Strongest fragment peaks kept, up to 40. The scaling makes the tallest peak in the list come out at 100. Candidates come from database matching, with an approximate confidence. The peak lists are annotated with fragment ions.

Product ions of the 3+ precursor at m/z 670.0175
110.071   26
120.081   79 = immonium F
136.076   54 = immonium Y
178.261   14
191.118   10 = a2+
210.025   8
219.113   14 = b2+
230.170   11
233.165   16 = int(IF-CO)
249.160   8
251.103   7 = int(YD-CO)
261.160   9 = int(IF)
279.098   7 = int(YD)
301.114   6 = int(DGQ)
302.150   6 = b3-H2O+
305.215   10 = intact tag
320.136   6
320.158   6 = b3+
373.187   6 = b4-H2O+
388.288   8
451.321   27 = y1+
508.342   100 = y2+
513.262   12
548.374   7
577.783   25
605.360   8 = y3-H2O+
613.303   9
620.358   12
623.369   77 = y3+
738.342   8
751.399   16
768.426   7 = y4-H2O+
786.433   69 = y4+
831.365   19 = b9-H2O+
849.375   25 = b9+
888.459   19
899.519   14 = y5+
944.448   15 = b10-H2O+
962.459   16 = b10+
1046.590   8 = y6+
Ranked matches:
#1 FATASADGQIFIYDGK(+304.21) [near certain, 99%]
Mods: a TMTpro tag on K16
Chemical formula: C86[13C]7H139N19[15N]2O28
Calculated mass: 2007.0274 Da
Mass error: +1.6 ppm
Explained intensity: 77%
Protein: WD repeat-containing protein 1 (Wdr1, O88342)
Residues: 204-219
Observed mass: 2007.031 Da
Order not shown by the fragments: F1-A2, A4-Q9

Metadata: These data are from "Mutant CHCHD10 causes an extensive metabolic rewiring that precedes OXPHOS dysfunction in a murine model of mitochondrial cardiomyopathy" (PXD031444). Derived from Mus musculus. Proteins were proteolysed with trypsin. Instrument: Orbitrap Fusion Lumos; fragmentation: HCD.